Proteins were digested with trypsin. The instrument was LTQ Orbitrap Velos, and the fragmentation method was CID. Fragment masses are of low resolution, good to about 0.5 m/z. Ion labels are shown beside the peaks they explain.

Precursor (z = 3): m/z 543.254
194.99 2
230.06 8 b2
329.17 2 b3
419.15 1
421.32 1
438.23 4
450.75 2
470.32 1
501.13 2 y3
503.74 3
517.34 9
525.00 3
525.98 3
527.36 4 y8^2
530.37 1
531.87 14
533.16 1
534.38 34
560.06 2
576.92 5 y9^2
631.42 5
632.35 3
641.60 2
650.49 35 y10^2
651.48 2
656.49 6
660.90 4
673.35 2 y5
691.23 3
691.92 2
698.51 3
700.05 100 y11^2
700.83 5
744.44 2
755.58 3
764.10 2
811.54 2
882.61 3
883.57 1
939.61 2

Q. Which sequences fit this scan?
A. TQVFVNHEGDYYR
Est. probability: 0.99
Also possible: none in contention

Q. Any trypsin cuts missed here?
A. None present.

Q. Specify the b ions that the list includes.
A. b2 and b3.